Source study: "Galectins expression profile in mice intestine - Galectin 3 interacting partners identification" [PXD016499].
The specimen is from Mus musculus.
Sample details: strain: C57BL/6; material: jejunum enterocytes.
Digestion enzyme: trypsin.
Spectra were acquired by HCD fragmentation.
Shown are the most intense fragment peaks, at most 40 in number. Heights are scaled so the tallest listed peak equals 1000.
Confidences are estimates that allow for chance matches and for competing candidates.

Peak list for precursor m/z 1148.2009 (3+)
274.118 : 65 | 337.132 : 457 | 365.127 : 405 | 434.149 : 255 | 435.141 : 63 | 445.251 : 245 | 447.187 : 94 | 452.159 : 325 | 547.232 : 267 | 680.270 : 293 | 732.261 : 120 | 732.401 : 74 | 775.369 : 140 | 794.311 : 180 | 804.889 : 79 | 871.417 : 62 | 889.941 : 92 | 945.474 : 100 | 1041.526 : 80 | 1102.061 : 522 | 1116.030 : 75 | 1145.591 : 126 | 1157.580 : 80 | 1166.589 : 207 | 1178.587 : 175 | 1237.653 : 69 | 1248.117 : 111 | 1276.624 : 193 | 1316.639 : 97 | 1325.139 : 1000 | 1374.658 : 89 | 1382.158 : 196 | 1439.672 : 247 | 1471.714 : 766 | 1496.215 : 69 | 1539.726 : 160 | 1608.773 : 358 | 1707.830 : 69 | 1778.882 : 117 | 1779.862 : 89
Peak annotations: {"445.251": "y4", "775.369": "y8", "945.474": "y10 +AV", "1145.591": "y12 +TV", "1374.658": "y15 +GGD", "1471.714": "y16 +P", "1608.773": "y17 +H", "804.889": "y17(2+)", "1707.830": "y18 +V", "1778.882": "y19 +A", "889.941": "y19(2+)", "1102.061": "y23(2+)", "1166.589": "y24(2+) +E", "1248.117": "y25(2+) +Y", "1276.624": "y26(2+) +G", "1325.139": "y27(2+) +P", "1382.158": "y28(2+) +N", "1439.672": "y29(2+) +D", "1496.215": "y30(2+) +I", "1539.726": "y31(2+) +S", "365.127": "b2 +[+57.0215]-C[+57.0215]F", "452.159": "b3 +S", "680.270": "b5 +ID", "794.311": "b6 +N", "1157.580": "y24-H2O(2+)", "1316.639": "y27-NH3(2+)", "434.149": "b3-H2O", "547.232": "b4-H2O", "337.132": "a2", "447.187": "int. PGYE"}
Candidate sequences:
1. [+57.0215]-C[+57.0215]FSIDNPGYEPEVVAVHPGGDTVAVGGTDGNVR | 75%
2. something else | 25%